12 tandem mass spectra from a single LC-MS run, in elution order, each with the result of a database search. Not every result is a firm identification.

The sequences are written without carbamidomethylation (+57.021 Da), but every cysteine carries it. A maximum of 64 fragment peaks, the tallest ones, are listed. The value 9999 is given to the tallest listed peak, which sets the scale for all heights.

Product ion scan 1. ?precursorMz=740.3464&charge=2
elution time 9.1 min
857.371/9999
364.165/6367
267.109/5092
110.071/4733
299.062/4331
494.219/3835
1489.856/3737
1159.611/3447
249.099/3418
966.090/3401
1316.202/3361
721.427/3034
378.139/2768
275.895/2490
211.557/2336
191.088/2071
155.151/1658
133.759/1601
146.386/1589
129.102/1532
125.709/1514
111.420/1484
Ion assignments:
y3+ +CGK: 364.165
y7+: 857.371
b2+ +HE: 267.109
y1-H2O+: 129.102
b2-H2O+: 249.099
b3-H2O+: 378.139
internal VPCH: 494.219
imm H: 110.071
Peptide candidates:
1) HEEKVPCHVCGK | 90%
Molecular formula: C61H98N20O19S2
Monoisotopic mass: 1478.6759 Da
Bond coverage: 3 of 11
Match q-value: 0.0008

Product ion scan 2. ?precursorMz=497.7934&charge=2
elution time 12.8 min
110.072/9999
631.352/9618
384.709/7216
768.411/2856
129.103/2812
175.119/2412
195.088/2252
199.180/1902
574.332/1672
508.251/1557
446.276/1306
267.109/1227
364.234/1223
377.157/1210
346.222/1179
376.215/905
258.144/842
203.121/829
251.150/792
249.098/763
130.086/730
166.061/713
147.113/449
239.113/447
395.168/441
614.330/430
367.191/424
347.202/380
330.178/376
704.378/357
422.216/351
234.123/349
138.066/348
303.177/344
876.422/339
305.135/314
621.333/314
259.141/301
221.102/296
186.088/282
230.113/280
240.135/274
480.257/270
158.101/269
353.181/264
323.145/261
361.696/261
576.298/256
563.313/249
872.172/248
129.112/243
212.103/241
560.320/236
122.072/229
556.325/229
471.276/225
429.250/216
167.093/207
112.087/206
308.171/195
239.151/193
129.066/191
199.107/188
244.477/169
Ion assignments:
y1+ +R: 175.119
y2+ +Q: 303.177
y6+: 631.352
y7+ +H: 768.411
y7++: 384.709
b3+ +LLH: 364.234
y6-NH3+: 614.330
b3-H2O+: 346.222
a2+: 199.180
internal AG: 129.066
internal GQ: 186.088
internal LH: 251.150
imm H: 110.072
imm R-NH3: 112.087
imm R: 129.112
Peptide candidates:
1) LLHLSAGQR | 85%
Molecular formula: C43H75N15O12
Monoisotopic mass: 993.5720 Da
Bond coverage: 4 of 8
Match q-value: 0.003

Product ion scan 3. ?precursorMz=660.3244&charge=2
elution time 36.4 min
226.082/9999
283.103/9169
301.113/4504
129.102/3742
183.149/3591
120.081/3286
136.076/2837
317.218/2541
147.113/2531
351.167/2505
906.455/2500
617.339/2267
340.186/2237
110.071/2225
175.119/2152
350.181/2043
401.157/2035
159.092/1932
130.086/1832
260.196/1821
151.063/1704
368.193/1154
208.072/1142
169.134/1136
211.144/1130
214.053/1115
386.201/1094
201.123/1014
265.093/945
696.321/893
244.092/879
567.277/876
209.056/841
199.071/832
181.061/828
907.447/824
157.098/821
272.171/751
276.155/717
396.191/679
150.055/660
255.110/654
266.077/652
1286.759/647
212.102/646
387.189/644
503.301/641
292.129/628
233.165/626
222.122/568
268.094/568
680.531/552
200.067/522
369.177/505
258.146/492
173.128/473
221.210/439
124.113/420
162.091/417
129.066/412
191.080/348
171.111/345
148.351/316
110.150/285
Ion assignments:
y1+ +K: 147.113
y2+ +E: 276.155
y4+ +YQ: 567.277
y5+ +E: 696.321
y7+ +PL: 906.455
b2+ +EN: 244.092
b3+ +G: 301.113
y1-H2O+: 129.102
y1-NH3+: 130.086
y2-H2O+: 258.146
y3-H2O+: 386.201
y3-NH3+: 387.189
b2-H2O+: 226.082
b3-H2O+: 283.103
b4-H2O+: 396.191
internal GL: 171.111
internal LP-CO: 183.149
internal LP: 211.144
internal YQ: 292.129
internal PLE: 340.186
imm Y: 136.076
Peptide candidates:
1) ENGLPLEYQEK | 90%
Molecular formula: C58H90N14O21
Monoisotopic mass: 1318.6405 Da
Bond coverage: 7 of 10
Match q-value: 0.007

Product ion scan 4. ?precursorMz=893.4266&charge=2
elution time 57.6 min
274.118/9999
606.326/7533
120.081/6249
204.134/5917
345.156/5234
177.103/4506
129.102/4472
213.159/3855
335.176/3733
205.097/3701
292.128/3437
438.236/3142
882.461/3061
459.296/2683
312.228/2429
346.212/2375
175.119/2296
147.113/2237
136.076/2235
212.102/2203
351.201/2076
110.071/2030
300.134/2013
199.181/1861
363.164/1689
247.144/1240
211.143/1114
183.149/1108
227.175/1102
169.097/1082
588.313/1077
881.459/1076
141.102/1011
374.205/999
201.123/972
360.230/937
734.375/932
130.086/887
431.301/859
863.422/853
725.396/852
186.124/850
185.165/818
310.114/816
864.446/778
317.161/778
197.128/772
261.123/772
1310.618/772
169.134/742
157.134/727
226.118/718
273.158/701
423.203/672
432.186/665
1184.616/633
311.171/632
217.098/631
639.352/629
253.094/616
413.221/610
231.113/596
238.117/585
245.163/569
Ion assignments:
y1+ +K: 147.113
y2+ +G: 204.134
y3+ +F: 351.201
y4+ +S: 438.236
y6+ +PA: 606.326
y8+ +GA: 734.375
y9+ +E: 863.422
y13+: 1310.618
b2+ +GF: 205.097
b3+ +S: 292.128
b4+ +A: 363.164
y1-H2O+: 129.102
y1-NH3+: 130.086
y2-H2O+: 186.124
y6-H2O+: 588.313
y9-H2O++: 423.203
b3-H2O+: 274.118
b4-H2O+: 345.156
a2+: 177.103
internal AP-CO: 141.102
internal AP: 169.097
internal IS: 201.123
internal GAP: 226.118
imm F: 120.081
Peptide candidates:
1) GFSAISCTVEGAPASFGK | 99%
Molecular formula: C78H120N20O26S
Monoisotopic mass: 1784.8403 Da
Bond coverage: 11 of 17
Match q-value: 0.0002

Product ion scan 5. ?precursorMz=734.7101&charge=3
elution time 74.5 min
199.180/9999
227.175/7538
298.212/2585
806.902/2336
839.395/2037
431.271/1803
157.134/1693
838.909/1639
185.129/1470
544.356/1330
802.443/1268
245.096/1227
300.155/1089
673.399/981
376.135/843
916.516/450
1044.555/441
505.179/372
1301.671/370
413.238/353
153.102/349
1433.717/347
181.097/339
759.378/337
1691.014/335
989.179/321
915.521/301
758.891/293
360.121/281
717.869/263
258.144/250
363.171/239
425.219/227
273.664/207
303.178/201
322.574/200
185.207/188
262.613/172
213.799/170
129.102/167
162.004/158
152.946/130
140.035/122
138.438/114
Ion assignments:
y3+ +RQK: 431.271
y4+ +I: 544.356
y5+ +E: 673.399
y6+ +E: 802.443
y7+ +I: 915.521
y8+ +E: 1044.555
y10+ +EQ: 1301.671
y13++ +PMM[Oxidation]: 838.909
b2+ +LL: 227.175
b3+ +A: 298.212
y1-H2O+: 129.102
y2-NH3+: 258.144
y13-CH4SO++: 806.902
a2+: 199.180
internal LA-CO: 157.134
internal LA: 185.129
internal ALD: 300.155
internal PMM[Oxidation]: 376.135
internal LALD: 413.238
internal PMM[Oxidation]E: 505.179
Peptide candidates:
1) LLALDPMM[Oxidation]EQEIEEIRQK | 55%
2) LLALDPM[Oxidation]MEQEIEEIRQK | 40%

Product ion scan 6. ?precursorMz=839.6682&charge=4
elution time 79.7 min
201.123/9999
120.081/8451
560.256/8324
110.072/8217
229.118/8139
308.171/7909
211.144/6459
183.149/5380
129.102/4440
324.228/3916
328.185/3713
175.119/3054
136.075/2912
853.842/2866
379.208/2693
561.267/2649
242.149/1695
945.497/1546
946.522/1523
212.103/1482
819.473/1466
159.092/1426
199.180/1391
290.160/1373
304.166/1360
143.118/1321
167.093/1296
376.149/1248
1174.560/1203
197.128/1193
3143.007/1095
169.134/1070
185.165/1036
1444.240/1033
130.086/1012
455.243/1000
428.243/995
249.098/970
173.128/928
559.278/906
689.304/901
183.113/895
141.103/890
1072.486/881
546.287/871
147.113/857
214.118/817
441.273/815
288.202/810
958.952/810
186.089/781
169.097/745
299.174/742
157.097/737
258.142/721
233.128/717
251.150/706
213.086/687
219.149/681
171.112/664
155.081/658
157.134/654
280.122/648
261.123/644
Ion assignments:
y1+ +R: 175.119
y4+ +PCQ: 560.256
y5+ +E: 689.304
y13++: 853.842
b2+ +DL: 229.118
b3+ +V: 328.185
b4+ +L: 441.273
b7+ +QHL: 819.473
a2+: 201.123
internal PL-CO: 183.149
internal PL: 211.144
internal PY-CO: 233.128
internal LQ: 242.149
internal HL: 251.150
internal VTG: 258.142
internal PY: 261.123
internal PLL: 324.228
internal PYD: 376.149
internal LQH: 379.208
imm H: 110.072
imm F: 120.081
imm Y: 136.075
Peptide candidates:
1) DLVLQHLVTGHPLLIPYDEDFNHEPCQR | 90%
Molecular formula: C150H227N41O45S
Monoisotopic mass: 3354.6455 Da
Bond coverage: 8 of 27
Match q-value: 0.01

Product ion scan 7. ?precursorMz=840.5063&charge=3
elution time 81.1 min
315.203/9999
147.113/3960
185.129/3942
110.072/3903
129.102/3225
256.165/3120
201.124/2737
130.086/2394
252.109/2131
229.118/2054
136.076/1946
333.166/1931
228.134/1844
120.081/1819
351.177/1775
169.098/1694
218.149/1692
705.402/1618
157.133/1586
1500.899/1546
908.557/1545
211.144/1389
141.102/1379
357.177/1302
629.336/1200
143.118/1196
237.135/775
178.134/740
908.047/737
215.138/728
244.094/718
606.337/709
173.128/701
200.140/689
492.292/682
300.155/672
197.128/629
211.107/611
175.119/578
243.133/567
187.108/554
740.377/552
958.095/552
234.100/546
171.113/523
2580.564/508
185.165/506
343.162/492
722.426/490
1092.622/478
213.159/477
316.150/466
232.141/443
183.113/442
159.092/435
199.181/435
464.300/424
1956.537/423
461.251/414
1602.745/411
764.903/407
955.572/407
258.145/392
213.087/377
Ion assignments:
y1+ +K: 147.113
y2+ +A: 218.149
y3+ +P: 315.203
b2+ +IA: 185.129
b3+ +A: 256.165
b5+ +VH: 492.292
b6+ +N: 606.337
b7+ +V: 705.402
y1-H2O+: 129.102
y1-NH3+: 130.086
y2-H2O+: 200.140
y2-NH3+: 201.124
y14-NH3+: 1500.899
a2+: 157.133
a5+: 464.300
internal PA-CO: 141.102
internal AV-CO: 143.118
internal PA: 169.098
internal AV: 171.113
internal VL-CO: 185.165
internal SV: 187.108
internal VP: 197.128
internal PL: 211.144
internal DP: 213.087
internal VL: 213.159
internal LD: 229.118
internal VH: 237.135
internal HN: 252.109
internal VHN: 351.177
imm H: 110.072
Peptide candidates:
1) IAAVHNVPLSVLIRPLPSVLDPAK | 90%
Molecular formula: C117H199N31O30
Monoisotopic mass: 2518.4999 Da
Bond coverage: 8 of 23
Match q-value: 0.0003

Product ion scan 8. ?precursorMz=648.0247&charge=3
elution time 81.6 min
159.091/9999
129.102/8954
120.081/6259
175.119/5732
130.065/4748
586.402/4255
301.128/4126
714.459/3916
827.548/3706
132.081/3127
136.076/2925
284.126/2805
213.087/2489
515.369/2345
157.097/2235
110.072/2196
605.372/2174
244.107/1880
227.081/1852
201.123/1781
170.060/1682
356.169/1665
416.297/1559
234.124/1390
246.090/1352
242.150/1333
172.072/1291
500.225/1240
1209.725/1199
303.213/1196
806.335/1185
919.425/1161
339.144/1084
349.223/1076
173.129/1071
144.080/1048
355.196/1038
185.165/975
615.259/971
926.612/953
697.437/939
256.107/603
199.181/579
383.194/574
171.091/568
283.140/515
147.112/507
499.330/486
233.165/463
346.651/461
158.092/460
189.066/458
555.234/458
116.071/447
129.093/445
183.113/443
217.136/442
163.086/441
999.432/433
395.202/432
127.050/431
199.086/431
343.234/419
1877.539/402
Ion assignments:
y1+ +R: 175.119
y2+ +K: 303.213
y3+ +I: 416.297
y4+ +V: 515.369
y5+ +A: 586.402
y6+ +Q: 714.459
y7+ +L: 827.548
y8+ +V: 926.612
y9++ +A: 499.330
y11+ +PD: 1209.725
y11++: 605.372
b2+ +WG: 244.107
b3+ +G: 301.128
y1-NH3+: 158.092
y6-NH3+: 697.437
y6-NH3++: 349.223
internal IS-CO: 173.129
internal IS-H2O: 183.113
internal IS: 201.123
internal PD: 213.087
internal LQ: 242.150
internal GGM: 246.090
internal PDA: 284.126
internal PDAV: 383.194
imm W: 159.091
Peptide candidates:
1) WGGMISTPDAVLQAVIKR | 99%
Molecular formula: C87H144N24O24S
Monoisotopic mass: 1941.0506 Da
Bond coverage: 12 of 17
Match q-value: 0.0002

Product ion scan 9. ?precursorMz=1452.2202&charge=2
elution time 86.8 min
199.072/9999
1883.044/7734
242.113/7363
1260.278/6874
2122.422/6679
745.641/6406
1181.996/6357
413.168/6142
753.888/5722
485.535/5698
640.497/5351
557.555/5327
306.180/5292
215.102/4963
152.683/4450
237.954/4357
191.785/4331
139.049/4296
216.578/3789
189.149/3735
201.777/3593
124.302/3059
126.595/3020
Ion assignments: no ion series assigned
Peptide candidates: not identified

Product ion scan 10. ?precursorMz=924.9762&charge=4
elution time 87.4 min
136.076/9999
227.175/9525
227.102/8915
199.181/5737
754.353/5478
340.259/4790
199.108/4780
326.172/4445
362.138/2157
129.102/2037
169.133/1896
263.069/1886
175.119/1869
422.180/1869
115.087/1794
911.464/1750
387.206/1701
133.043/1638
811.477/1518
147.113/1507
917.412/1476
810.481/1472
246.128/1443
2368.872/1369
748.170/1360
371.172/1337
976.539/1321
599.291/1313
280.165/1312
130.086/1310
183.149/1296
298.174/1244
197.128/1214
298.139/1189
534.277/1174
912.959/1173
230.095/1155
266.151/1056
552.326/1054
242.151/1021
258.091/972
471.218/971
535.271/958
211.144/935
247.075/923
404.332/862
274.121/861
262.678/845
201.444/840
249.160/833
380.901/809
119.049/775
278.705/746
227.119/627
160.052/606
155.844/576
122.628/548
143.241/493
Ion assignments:
y1+ +K: 147.113
y4+ +CNL: 534.277
y6+ +GY: 754.353
y7+ +Y: 917.412
b2+ +IL: 227.175
b3+ +L: 340.259
b7+: 810.481
y1-H2O+: 129.102
y1-NH3+: 130.086
a2+: 199.181
internal PEV: 326.172
internal PCL: 371.172
internal CLL: 387.206
internal LQND: 471.218
imm C(cam): 133.043
imm Y: 136.076
Peptide candidates:
1) ILLLQNDPCLLPEVCLLYNKGEALYGYCNLK | 60%

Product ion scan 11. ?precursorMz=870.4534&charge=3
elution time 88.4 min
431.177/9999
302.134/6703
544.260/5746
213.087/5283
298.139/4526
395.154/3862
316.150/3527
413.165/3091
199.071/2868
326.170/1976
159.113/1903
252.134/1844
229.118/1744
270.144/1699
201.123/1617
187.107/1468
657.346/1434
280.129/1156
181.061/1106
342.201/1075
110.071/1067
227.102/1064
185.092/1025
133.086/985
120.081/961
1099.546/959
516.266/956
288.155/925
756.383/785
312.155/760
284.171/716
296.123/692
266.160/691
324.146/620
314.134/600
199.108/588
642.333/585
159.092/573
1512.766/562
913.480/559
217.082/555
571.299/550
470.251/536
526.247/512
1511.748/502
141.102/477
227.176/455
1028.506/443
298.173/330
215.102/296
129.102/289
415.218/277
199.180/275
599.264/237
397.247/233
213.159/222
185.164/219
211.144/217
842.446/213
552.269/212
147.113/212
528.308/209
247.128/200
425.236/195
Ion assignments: no ion series assigned
Peptide candidates: unidentified

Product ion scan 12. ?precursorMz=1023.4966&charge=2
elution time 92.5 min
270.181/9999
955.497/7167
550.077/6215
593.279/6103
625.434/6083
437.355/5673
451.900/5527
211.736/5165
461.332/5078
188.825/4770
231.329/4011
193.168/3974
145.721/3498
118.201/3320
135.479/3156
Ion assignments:
y6+: 593.279
Peptide candidates:
1) [Acetyl]-ADSSGRGAGKPATGPTNSSSAK | 60%

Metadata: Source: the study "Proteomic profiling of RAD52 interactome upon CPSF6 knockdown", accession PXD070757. In terms of species, the sample is from Homo sapiens. Digestion: trypsin. Peptides were fragmented with HCD and the spectra were recorded on Q Exactive.